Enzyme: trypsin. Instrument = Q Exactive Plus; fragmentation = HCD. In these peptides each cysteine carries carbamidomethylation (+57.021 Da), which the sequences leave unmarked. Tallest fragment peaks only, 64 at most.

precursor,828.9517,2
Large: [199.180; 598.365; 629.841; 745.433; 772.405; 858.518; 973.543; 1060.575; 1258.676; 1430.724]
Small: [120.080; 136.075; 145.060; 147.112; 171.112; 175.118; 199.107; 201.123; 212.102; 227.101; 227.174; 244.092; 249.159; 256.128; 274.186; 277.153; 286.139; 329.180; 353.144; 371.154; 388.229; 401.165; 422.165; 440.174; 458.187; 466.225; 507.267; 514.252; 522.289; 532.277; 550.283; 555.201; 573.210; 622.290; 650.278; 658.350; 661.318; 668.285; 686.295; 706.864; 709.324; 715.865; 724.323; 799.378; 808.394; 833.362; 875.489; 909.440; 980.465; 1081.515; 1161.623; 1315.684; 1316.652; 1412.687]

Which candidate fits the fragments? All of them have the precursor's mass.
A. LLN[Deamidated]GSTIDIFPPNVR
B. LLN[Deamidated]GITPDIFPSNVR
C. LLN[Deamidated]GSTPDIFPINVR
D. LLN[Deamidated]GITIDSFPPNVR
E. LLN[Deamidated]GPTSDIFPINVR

E, LLN[Deamidated]GPTSDIFPINVR.

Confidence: 99%
Peak assignments: y1 at 175.12; y2 at 274.19; y3 at 388.23; y5 at 598.37; y6 at 745.43; y7 at 858.52; y8 at 973.54; y9 at 1060.58; y10 at 1161.62; y11 at 1258.68; y11 2+ at 629.84; y12 at 1315.68; y12 2+ at 658.35; y13 at 1430.72; y13 2+ at 715.87; y14 2+ at 772.41; b2 at 227.17; b8 at 799.38; y13-H2O 2+ at 706.86; a2 at 199.18; internal-PT-CO at 171.11; internal-PT at 199.11; internal-GPT at 256.13; internal-LN[Deamidated]G at 286.14; internal-N[Deamidated]GPT at 371.15; internal-PTSD at 401.17; internal-PTSDI at 514.25; internal-PTSDIF at 661.32; imm. F at 120.08